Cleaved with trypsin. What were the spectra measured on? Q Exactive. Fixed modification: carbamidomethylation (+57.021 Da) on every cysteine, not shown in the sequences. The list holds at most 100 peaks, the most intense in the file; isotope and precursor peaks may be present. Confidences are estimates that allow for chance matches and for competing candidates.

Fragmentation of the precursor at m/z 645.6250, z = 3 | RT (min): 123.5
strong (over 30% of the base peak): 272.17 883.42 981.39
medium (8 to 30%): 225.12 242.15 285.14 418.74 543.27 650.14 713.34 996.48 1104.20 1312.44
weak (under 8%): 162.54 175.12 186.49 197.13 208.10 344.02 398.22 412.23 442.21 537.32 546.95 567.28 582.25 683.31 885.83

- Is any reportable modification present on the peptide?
  Reportable modification: yes; phosphorylation on S13.

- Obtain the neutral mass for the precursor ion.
  Mass (neutral) 1933.853 Da, computed as (m/z − 1.00728) × 3.

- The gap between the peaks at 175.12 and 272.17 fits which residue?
  It works out to 97.05, which fits proline (P) (residue mass 97.05).

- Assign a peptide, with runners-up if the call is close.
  {"LQEWFHLPQDMAS[Phospho]PR": "99%"}

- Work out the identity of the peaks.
  y1 (175.12), y2 (272.17), y8 (981.39), b2 (242.15), y4-H3PO4 (412.23), y5-H3PO4 (543.27), y8-H3PO4 (883.42), y8-H3PO4(2+) (442.21), y10-H3PO4(2+) (567.28), b2-NH3 (225.12), int. FH (285.14), int. FHL (398.22)

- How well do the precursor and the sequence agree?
  Theory gives m/z 645.6255; the error is then -0.7 ppm.

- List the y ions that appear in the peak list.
  y1, y2 and y8.

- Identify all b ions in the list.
  b2.

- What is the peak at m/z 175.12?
  m/z 175.12 is assigned as y1, that is, the last residue (R), charge 1+.